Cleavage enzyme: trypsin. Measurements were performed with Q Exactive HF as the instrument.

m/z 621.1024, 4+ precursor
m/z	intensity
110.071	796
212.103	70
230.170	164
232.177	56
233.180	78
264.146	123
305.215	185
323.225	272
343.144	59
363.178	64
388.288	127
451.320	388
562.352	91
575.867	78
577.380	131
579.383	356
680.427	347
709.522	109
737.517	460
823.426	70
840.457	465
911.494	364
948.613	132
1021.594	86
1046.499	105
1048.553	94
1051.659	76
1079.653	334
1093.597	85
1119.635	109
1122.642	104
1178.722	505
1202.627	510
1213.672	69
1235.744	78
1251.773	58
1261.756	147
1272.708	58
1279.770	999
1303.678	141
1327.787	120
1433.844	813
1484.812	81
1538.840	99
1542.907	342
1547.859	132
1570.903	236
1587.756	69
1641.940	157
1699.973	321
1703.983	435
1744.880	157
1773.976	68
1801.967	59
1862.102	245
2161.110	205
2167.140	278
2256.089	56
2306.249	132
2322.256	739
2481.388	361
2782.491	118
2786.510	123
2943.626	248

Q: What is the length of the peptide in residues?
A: Peptide length = 14 residues.

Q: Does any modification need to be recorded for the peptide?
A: Yes, it carries a TMTpro tag on the N-terminus, a TMTpro tag on K1, carbamidomethylation on C11 and a TMTpro tag on K14.

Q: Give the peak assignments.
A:
- y1, 451.320
- y2, 579.383
- y3, 680.427
- y4, 840.457
- y5, 911.494
- y6, 1048.553
- y8, 1202.627
- y9, 1303.678
- y13, 1744.880
- b1, 737.517
- b3, 948.613
- b4, 1079.653
- b5, 1178.722
- b6, 1279.770
- b8, 1433.844
- b9, 1570.903
- b10, 1641.940
- b11, 1801.967
- y2-NH3, 562.352
- y4-NH3, 823.426
- b6-H2O, 1261.756
- a1, 709.522
- a4, 1051.659
- a6, 1251.773
- a9, 1542.907
- a11, 1773.976
- precursor, 2481.388
- int PN, 212.103
- int PNM, 343.144
- int PGHA, 363.178
- H immonium, 110.071
- intact tag, 305.215

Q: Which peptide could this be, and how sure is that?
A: [TMTpro]-K[TMTpro]PNMVTPGHAC[Carbamidomethyl]TQK[TMTpro]
Match confidence: firm, 99%
Lower-ranked matches: none

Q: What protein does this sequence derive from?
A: Fructose-bisphosphate aldolase A (Aldoa, P05065), residues 230 to 243; number of other genes with the same peptide: 1.

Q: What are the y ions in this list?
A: y1, y2, y3, y4, y5, y6, y8, y9 and y13.

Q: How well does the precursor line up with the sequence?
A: The m/z should be 621.1026 in theory, so the error is -0.3 ppm.

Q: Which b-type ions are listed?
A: b1, b3, b4, b5, b6, b8, b9, b10 and b11.